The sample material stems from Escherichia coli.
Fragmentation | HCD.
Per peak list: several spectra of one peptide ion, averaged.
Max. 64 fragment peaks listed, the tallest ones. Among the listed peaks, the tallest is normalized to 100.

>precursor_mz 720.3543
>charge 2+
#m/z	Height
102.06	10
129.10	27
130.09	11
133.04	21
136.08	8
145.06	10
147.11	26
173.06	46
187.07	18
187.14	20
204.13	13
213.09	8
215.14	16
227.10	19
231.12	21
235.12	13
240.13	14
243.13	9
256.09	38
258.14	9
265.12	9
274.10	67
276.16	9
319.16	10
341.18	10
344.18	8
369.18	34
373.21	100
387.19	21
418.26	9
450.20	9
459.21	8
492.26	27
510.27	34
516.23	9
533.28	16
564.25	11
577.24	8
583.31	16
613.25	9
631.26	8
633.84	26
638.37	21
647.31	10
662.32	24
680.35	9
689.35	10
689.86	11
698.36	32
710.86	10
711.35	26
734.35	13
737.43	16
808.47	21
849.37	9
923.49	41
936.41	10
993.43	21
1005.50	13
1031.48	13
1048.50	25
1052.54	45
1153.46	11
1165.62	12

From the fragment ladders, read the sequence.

Precursor m/z 720.3543, charge 2+, neutral mass 1438.694 Da.

The y-ion series, read from the C-terminus, with a start of 19.018 (water plus a proton):
y1 147.11: +128.09 = K
y2 276.16: +129.05 = E
y3 373.21: +97.05 = P
y4 510.27: +137.06 = H
y5 638.37: +128.10 = K
y6 737.43: +99.06 = V
y7 808.47: +71.04 = A
y8 923.49: +115.02 = D
y9 1052.54: +129.05 = E
y10 1165.62: +113.08 = L/I
From the final y ion to the full peptide (MH+): 274.08 = a stretch that the mass alone does not identify

What the steps support is <274.08>LEDAVKHPEK; they leave the rest open. Each L may be isoleucine.

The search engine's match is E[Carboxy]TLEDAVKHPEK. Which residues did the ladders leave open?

- E[Carboxy]T: calculated 274.080, observed 274.08
The peptide's calculated mass is 1438.694 Da.

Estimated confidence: 99%
Explained peaks:
mz,ion
147.11,y1
276.16,y2
373.21,y3
510.27,y4
638.37,y5
737.43,y6
808.47,y7
923.49,y8
1052.54,y9
1165.62,y10
583.31,y10(2+)
633.84,y11(2+)
129.10,y1-H2O
130.09,y1-NH3
258.14,y2-H2O
492.26,y4-H2O
711.35,prec-H2O(2+)
344.18,internal TLE
459.21,internal TLED
102.06,immonium E